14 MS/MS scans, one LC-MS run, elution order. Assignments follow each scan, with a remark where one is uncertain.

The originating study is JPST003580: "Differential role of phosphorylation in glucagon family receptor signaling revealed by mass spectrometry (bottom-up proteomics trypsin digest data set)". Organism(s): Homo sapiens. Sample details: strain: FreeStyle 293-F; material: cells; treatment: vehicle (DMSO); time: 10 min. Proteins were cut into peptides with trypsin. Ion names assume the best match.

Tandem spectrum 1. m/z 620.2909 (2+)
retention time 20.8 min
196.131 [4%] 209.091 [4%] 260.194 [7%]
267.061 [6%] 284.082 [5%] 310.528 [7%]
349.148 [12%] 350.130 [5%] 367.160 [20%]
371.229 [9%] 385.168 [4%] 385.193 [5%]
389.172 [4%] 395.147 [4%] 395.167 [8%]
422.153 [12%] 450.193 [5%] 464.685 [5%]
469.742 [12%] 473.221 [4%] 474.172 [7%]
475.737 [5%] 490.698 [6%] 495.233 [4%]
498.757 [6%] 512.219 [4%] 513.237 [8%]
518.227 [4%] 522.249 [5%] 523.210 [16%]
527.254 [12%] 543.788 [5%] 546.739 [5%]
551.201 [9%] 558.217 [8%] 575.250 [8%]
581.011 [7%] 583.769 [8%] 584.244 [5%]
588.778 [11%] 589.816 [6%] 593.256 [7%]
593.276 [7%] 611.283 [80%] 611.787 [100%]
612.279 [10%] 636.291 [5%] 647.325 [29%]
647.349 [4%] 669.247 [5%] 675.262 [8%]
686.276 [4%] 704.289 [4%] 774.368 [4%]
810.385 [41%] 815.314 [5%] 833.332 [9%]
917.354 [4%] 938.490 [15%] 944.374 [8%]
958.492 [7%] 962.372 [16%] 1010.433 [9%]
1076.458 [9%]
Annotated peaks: y2 260.194, b2-H2O 284.082, y3-H2O 371.229, YEE internal 422.153, y7^2 469.742, b7^2 490.698, y8^2 527.254, YEEE internal 551.201, b4-H2O 575.250, b4 593.256, precursor-H2O^2 611.283, precursor-NH3^2 611.787, y5 647.325, b5-H2O 704.289, y6 810.385, b6-H2O 833.332, y7 938.490, b7-H2O 962.372, b8-NH3 1076.458
Top candidate: [Carbamidomethyl]-EDKYEEEIK 50% / E[Carbamidomethyl]DKYEEEIK 10%
Positional isomers that this scan does not fully resolve.

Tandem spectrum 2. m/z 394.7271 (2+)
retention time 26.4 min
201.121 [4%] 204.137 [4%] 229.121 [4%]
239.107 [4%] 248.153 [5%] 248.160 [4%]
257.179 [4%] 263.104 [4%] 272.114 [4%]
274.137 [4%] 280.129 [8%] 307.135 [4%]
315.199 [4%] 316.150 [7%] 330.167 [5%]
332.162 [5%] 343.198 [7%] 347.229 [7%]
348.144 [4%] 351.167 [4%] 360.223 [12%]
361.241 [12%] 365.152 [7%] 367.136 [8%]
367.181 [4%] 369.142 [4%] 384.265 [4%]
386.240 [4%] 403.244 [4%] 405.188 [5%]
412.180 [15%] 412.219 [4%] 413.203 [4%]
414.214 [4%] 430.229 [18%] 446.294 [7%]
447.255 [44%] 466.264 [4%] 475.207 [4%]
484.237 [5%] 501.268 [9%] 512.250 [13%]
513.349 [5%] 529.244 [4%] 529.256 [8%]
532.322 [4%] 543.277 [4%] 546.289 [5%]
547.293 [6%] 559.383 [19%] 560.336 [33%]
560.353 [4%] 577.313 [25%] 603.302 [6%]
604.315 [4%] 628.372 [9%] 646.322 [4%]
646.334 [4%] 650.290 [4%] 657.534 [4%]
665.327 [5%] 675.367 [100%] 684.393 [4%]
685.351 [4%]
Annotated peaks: a2 201.121, b2 229.121, DIS internal 316.150, y3-NH3 343.198, y3 360.223, y4-NH3 430.229, y4 447.255, b5 543.277, y5 560.336, y6 675.367
Top candidate: IDISNVK 80%

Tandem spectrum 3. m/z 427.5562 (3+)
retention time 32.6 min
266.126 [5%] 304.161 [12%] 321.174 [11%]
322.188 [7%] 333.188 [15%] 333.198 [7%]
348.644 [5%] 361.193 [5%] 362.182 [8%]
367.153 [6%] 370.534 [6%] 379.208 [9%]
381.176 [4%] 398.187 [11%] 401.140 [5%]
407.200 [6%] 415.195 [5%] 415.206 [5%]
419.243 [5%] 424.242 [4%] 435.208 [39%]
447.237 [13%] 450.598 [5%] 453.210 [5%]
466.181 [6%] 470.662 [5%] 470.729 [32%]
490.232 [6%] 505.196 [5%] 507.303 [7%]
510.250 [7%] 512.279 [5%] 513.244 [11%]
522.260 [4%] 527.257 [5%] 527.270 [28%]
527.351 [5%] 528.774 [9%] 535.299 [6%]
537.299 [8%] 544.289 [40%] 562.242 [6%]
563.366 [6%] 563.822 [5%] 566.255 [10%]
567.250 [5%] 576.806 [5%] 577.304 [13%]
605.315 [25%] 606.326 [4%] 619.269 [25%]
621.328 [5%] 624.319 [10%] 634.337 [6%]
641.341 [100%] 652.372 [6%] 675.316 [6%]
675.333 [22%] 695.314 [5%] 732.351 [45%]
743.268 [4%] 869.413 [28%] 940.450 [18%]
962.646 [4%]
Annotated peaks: y2 304.161, LAH internal 322.188, y3-H2O 415.195, y6^2 435.208, y7^2 470.729, y8^2 527.270, HLE[Carbamidomethyl]E internal 566.255, y9^2 576.806, y10^2 605.315, y4 619.269, y5 732.351, y6 869.413, y7 940.450
Top candidate: AGVLAHLE[Carbamidomethyl]EER 35% / AGVLAHLEE[Carbamidomethyl]ER 25% / AGVLAH[Carbamidomethyl]LEEER 10%
Positional isomers that this scan does not fully resolve.

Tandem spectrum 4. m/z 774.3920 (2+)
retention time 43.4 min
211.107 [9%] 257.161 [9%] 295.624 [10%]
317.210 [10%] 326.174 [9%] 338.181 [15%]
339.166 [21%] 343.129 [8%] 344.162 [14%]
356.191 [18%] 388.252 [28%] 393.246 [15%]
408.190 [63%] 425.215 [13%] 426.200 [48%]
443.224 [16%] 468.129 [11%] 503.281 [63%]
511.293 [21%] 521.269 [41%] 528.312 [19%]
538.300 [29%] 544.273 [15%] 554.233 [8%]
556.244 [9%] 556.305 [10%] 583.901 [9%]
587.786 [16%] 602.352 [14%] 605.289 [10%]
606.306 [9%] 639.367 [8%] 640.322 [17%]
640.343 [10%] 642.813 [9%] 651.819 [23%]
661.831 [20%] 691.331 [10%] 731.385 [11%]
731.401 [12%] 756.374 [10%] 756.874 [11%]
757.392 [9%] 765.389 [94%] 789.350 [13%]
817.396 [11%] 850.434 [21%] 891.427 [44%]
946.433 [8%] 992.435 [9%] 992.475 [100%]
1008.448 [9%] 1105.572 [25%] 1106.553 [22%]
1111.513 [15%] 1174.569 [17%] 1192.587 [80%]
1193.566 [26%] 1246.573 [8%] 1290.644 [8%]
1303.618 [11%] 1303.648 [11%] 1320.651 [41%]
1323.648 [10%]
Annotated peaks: b2-NH3 211.107, b3-H2O 338.181, b3-NH3 339.166, b3 356.191, b4-H2O 425.215, b4-NH3 426.200, b4 443.224, y4 503.281, a5 528.312, b5-H2O 538.300, y9-H2O^2 544.273, b5 556.305, y10-H2O^2 587.786, y5 602.352, b6-NH3 640.322, y11-H2O^2 651.819, y6 731.401, precursor-H2O^2 765.389, b7 817.396, y7 891.427, b8 946.433, y8 992.475, y9 1105.572, y10-H2O 1174.569, y10 1192.587, y11-NH3 1303.618, y11 1320.651
Top candidate: QVQSLTC[Carbamidomethyl]EVD[Carbamidomethyl]ALK 40% / QVQSLTC[Carbamidomethyl]EVDALK[Carbamidomethyl] 20%
Positional isomers that this scan does not fully resolve.

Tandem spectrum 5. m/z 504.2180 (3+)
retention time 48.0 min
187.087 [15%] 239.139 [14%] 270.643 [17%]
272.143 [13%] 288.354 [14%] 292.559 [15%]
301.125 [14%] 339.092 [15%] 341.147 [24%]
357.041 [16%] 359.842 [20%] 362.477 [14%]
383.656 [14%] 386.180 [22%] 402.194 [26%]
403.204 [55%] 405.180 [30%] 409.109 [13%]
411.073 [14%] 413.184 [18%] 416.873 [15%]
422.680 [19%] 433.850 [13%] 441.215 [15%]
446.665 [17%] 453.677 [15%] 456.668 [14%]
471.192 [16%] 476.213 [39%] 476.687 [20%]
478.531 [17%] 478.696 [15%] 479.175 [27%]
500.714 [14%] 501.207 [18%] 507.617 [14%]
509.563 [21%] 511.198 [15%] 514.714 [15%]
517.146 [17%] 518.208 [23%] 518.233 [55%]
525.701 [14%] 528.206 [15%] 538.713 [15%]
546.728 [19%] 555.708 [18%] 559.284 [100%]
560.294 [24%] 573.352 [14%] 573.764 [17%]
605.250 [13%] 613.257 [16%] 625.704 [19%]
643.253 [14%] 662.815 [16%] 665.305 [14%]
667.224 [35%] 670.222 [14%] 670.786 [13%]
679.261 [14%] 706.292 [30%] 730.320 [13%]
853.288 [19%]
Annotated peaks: -
Top candidate: no confident match

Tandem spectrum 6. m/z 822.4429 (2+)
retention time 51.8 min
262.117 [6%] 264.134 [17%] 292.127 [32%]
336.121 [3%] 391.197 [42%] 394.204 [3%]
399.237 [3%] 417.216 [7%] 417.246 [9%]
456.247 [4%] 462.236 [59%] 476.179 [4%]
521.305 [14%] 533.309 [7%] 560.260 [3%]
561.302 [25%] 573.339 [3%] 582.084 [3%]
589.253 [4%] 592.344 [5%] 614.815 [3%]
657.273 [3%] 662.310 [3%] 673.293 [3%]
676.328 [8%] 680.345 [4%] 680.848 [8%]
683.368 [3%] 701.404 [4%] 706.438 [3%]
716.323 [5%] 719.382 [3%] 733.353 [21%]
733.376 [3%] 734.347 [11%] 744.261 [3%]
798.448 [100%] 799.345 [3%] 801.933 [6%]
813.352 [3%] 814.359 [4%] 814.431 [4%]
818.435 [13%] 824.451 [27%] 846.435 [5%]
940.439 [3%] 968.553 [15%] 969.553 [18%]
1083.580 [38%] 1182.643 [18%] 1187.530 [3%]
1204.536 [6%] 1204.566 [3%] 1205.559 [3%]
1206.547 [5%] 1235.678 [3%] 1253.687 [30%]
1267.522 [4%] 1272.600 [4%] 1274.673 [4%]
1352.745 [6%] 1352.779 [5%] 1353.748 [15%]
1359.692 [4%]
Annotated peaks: a2 264.134, b2 292.127, b3 391.197, y3-H2O 399.237, y3 417.246, b4 462.236, a5 533.309, b5 561.302, y5 573.339, b6 676.328, y6 701.404, b7 733.353, y7 798.448, b8 846.435, y9 968.553, y10 1083.580, y11 1182.643, y12-H2O 1235.678, y12 1253.687, y13 1352.745
Top candidate: [Carbamidomethyl]-AYVAVDGIPQGVLER 75%

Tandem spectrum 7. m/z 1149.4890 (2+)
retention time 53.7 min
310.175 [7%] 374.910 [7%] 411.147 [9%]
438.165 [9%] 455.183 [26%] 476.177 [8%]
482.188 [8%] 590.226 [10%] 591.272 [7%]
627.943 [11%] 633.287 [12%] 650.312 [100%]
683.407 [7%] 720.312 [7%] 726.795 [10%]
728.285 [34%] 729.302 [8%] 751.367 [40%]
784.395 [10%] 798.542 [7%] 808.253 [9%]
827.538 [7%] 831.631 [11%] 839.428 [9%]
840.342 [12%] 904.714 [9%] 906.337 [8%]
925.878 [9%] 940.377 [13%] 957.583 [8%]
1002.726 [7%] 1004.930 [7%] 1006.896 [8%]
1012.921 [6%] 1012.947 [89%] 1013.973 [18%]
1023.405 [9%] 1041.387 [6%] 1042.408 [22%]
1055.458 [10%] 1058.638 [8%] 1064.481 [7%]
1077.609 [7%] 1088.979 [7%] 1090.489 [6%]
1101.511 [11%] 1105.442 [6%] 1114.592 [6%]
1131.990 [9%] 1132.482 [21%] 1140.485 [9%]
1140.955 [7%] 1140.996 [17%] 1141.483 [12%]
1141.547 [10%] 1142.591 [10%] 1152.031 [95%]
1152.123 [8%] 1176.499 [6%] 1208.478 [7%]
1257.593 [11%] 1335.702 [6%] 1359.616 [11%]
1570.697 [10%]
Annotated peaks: y2 310.175, b4-H2O 482.188, y5-NH3 633.287, y5 650.312, b6 728.285, y6 751.367, b8 940.377, y17^2 1012.947, b9-H2O 1023.405, precursor-H2O^2 1140.485, precursor-NH3^2 1140.996, y10 1257.593, y13 1570.697
Top candidate: [Carbamidomethyl]-DTPENNPDTPFDFTPENYK 30%

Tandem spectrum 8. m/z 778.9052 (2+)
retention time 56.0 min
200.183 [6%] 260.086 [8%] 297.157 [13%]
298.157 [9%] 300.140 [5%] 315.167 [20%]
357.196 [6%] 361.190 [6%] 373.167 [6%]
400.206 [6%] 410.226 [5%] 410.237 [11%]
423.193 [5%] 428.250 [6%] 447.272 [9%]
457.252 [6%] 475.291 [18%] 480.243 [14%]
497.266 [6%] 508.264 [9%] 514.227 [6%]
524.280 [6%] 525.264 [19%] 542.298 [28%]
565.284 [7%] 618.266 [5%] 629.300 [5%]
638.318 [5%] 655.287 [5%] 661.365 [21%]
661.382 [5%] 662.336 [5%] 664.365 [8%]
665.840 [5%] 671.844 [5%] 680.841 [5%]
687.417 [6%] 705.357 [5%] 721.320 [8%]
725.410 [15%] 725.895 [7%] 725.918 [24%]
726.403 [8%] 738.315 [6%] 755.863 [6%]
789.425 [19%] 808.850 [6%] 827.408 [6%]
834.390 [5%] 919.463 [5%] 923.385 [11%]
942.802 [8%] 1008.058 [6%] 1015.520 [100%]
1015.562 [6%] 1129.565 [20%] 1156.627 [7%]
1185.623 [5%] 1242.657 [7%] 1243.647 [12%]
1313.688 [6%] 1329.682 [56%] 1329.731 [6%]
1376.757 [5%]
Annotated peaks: b3-H2O 297.157, b3 315.167, b4-H2O 410.237, b4 428.250, y4 475.291, y8^2 508.264, b5-H2O 524.280, b5-NH3 525.264, b5 542.298, y9^2 565.284, y5 661.365, y6 789.425, y8 1015.520, y9 1129.565, y10 1242.657, y11 1329.682
Top candidate: [Carbamidomethyl]-GISLNPEQWSQLK 55%

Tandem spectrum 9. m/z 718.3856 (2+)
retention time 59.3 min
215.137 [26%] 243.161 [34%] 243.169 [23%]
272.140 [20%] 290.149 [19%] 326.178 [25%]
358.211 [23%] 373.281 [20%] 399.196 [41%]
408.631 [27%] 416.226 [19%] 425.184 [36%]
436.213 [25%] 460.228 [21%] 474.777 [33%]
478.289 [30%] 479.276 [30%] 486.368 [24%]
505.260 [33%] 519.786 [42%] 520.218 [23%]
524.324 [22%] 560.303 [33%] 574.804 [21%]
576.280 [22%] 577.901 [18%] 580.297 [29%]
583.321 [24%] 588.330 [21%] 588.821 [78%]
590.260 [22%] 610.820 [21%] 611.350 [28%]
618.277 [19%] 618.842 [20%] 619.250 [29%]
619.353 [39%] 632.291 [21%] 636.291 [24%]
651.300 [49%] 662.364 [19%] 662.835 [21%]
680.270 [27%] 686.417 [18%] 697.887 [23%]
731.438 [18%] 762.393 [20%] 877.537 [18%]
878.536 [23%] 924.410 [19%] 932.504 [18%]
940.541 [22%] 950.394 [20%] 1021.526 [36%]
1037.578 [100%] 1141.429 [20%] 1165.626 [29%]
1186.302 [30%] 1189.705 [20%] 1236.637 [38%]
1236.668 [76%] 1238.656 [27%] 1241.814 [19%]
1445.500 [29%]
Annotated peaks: y2-NH3 243.169, y3 373.281, b4 399.196, y4 486.368, y9-NH3^2 574.804, y9^2 583.321, y10^2 618.842, y7 877.537, b8 950.394, y8 1037.578, y9 1165.626, y10 1236.668
Top candidate: [Carbamidomethyl]-AAAQC[Carbamidomethyl]YIDLIIK 70%

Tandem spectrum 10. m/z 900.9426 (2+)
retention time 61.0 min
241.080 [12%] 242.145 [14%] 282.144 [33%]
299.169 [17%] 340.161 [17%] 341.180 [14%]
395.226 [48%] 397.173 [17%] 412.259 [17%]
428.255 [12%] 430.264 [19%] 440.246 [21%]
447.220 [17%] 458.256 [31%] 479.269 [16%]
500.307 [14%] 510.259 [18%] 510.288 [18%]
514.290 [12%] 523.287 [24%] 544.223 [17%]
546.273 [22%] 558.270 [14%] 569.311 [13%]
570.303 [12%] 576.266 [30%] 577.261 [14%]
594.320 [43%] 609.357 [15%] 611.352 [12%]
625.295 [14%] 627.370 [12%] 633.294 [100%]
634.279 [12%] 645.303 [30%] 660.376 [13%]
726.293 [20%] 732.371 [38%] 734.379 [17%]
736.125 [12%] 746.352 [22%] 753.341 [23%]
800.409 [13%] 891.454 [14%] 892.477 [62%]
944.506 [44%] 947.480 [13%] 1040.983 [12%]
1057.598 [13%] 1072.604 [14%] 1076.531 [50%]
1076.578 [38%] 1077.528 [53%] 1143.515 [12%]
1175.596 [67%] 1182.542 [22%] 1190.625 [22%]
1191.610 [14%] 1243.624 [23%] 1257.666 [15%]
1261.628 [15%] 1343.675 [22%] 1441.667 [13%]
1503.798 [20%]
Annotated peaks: b2-H2O 241.080, b4-H2O 397.173, y4 447.220, b5 544.223, b7-H2O 726.293, y8 944.506, y9 1057.598, y11 1257.666
Top candidate: EEVGEEAIVE[Carbamidomethyl]LVENGK 35%

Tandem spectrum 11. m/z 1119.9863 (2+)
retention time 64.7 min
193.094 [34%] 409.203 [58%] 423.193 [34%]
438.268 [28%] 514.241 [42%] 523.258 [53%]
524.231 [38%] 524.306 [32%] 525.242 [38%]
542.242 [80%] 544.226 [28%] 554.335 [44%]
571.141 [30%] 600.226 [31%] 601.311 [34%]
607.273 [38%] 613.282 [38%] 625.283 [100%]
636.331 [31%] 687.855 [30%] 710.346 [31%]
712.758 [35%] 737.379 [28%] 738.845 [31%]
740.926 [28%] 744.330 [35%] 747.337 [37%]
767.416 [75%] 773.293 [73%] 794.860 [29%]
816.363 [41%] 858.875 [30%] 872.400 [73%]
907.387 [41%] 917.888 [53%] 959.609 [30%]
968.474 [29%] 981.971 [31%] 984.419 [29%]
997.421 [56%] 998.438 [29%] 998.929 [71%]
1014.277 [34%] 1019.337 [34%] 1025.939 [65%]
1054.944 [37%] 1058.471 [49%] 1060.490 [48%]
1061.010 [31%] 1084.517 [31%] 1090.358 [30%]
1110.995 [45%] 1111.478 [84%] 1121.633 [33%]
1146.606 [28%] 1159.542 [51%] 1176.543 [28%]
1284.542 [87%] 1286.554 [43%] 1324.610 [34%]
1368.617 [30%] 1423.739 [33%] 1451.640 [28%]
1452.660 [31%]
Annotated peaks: y4 409.203, b5 523.258, y5 524.231, y6-H2O 607.273, y6 625.283, b7 872.400, b14-NH3^2 907.387, b15^2 997.421, b16^2 1025.939, b8 1058.471, precursor-H2O^2 1110.995, precursor-NH3^2 1111.478, b9 1159.542, b11 1451.640
Top candidate: SIGHQWYWTYEYTDYGGL 99%

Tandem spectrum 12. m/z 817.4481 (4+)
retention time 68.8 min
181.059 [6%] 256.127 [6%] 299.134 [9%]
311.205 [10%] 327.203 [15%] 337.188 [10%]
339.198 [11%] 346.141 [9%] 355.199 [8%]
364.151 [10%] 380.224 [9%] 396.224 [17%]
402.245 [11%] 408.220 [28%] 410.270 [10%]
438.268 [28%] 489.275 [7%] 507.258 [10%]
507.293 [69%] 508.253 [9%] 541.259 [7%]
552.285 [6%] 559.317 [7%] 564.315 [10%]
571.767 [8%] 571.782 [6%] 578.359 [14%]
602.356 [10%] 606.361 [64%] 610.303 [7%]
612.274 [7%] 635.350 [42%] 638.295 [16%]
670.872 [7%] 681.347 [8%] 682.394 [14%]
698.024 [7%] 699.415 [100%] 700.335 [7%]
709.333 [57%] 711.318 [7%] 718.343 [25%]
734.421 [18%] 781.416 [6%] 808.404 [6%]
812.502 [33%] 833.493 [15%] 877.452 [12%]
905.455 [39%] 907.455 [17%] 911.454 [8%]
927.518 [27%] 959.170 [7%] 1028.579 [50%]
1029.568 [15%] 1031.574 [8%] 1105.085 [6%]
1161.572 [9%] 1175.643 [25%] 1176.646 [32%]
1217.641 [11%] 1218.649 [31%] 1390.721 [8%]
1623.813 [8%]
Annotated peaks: PTG internal 256.127, APAP internal 337.188, FTD-H2O internal 346.141, VPTG internal 355.199, FTD internal 364.151, b4 396.224, y3 402.245, PAAVV internal 438.268, y4 489.275, PPTGPG internal 507.258, PAPAAV internal 507.293, b6 564.315, y5 602.356, b7 635.350, y6-NH3 682.394, y6 699.415, b8 734.421, y7 812.502, b9 833.493, y8 927.518, y9 1028.579, y10 1175.643, y10+i 1176.646, y24^2 1217.641
Top candidate: [Carbamidomethyl]-VAPAPAAVVPPTGPGMAPVPTGVFTDIPISNIR 40%

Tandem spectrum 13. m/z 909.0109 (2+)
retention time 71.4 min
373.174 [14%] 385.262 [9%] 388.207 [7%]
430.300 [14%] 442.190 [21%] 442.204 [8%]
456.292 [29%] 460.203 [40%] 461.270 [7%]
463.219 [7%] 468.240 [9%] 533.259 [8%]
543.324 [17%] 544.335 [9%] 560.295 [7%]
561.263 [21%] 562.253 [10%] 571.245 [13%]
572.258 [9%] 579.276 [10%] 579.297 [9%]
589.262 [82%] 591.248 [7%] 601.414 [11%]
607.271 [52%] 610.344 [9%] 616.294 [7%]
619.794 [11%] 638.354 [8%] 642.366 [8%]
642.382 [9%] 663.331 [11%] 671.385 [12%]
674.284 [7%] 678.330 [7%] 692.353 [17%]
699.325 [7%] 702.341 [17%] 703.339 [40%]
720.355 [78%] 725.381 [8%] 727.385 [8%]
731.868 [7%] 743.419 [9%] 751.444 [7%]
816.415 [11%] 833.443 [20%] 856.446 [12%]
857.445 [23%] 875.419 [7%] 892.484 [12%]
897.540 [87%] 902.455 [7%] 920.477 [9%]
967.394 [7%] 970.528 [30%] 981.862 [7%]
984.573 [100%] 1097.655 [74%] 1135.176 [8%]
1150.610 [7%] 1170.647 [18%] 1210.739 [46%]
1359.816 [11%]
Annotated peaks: b3 373.174, y4 430.300, b4-H2O 442.190, b4 460.203, LDSF internal 463.219, a5 579.276, b5-H2O 589.262, b5 607.271, b6-H2O 702.341, b6 720.355, b7 833.443, y9 897.540, b8-H2O 902.455, b8 920.477, y10 984.573, y11 1097.655, y12 1210.739
Top candidate: [Carbamidomethyl]-SLDSFLLSPEAAVGLLK 40%

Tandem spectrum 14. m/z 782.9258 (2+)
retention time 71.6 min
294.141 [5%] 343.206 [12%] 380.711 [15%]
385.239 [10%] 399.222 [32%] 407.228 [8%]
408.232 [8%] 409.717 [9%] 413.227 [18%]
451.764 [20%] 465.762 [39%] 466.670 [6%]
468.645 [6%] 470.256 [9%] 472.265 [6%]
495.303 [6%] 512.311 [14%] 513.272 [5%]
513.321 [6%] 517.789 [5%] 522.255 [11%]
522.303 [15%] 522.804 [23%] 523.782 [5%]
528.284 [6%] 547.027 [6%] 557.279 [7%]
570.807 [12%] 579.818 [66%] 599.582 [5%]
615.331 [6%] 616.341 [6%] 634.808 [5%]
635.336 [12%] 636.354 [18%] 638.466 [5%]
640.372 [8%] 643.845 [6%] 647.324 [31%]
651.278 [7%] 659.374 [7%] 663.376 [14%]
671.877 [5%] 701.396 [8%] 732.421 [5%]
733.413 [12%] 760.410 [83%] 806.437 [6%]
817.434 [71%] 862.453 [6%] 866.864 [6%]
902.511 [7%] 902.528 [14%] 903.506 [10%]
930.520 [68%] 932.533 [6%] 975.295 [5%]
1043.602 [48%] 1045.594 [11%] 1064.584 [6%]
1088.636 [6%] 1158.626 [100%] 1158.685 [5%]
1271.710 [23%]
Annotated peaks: y3 294.141, b7^2 380.711, GILD internal 399.222, y4 407.228, b4 413.227, b9^2 465.762, y5 522.255, b10^2 522.303, b11-H2O^2 570.807, b11^2 579.818, y6 635.336, b12^2 636.354, b6 647.324, b13^2 671.877, b7 760.410, b8 817.434, b9 930.520, b10 1043.602, b11 1158.626, b12 1271.710
Top candidate: RQGASFIGILDIAGF 50% / RQGASFLGILDIAGF 50%
I/L variants: identical fragment masses.